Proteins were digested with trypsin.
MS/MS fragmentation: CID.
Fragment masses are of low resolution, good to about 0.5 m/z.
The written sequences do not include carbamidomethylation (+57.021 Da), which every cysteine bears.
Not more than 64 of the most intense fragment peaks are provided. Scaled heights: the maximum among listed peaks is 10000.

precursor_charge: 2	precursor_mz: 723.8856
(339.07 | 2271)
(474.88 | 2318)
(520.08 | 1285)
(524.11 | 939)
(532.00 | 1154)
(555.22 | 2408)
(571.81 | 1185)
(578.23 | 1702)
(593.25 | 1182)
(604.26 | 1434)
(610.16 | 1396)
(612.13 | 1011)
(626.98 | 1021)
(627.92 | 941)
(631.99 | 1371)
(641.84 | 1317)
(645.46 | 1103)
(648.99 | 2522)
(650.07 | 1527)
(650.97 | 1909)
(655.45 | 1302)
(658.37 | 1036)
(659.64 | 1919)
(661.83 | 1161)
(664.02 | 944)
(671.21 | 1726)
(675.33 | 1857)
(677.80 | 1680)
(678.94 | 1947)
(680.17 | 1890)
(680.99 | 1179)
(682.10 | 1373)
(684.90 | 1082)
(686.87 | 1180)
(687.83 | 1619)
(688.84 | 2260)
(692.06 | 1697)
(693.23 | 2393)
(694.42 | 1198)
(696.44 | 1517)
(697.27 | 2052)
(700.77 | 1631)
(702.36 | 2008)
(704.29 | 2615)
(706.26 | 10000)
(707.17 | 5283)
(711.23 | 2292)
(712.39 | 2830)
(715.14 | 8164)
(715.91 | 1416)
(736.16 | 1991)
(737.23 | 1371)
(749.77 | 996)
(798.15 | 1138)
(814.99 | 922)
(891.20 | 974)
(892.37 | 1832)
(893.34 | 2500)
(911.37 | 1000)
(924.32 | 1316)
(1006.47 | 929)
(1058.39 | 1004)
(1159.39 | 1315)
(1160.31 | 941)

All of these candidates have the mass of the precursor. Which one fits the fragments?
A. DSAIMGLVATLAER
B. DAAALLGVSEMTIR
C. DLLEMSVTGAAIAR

Choose B, DAAALLGVSEMTIR.

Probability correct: 99%
Fragment annotation:
y4 520.08
y5 648.99
y6 736.16
y8 892.37
b6 555.22
b7 612.13
b8 711.23
b9 798.15
b11 1058.39
b12 1159.39
b8-H2O 693.23
precursor-H2O++ 715.14
b8-H2O M+1 694.42
b12 M+1 1160.31